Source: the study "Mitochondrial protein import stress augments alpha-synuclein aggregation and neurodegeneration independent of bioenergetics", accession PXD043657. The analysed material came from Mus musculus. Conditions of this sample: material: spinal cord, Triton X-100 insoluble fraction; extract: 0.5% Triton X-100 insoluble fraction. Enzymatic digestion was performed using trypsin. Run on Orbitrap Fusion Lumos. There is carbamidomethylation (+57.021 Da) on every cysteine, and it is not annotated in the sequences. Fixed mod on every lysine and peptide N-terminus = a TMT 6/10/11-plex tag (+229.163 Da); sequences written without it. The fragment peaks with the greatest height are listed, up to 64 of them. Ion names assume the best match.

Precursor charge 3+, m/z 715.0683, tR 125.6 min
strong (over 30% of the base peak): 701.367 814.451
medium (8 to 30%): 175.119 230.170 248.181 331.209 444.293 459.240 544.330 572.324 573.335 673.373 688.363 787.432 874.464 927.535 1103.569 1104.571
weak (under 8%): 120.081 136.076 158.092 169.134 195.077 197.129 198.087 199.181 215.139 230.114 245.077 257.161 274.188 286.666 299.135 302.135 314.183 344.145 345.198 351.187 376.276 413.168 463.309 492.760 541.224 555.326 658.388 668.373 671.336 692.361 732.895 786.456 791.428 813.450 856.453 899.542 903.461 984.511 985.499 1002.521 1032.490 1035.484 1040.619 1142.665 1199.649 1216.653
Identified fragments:
  175.119 y1
  274.188 y2
  331.209 y3
  444.293 y4
  573.335 y5
  688.363 y6
  787.432 y7
  874.464 y8
  1002.521 y9
  1103.569 y10
  1216.653 y11
  345.198 b1
  459.240 b2
  572.324 b3
  701.367 b4
  814.451 b5
  927.535 b6
  1040.619 b7
  158.092 y1-NH3
  257.161 y2-NH3
  314.183 y3-NH3
  555.326 y5-H2O
  671.336 y6-NH3
  856.453 y8-H2O
  984.511 y9-H2O
  985.499 y9-NH3
  492.760 y9-H2O^2+
  544.330 a3
  673.373 a4
  786.456 a5
  899.542 a6
  197.129 int. LT-H2O
  215.139 int. LT
  230.114 int. TQ
  245.077 int. DE
  302.135 int. SVD
  344.145 int. VDE
  230.170 tag ion
  1104.571 y10 iso1
Candidates, best first:
  DNLELILTQSVDEIGVR [0.99]
Modified residues: only the fixed ones | Theoretical neutral mass: 2142.1735 Da | Matched intensity: 87% | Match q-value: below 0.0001 | From protein: Large ribosomal subunit protein bL9m (Mrpl9, Q99N94) | Location: 89-105 | Protein's organism: Mus musculus | Measured neutral mass: 2142.183 Da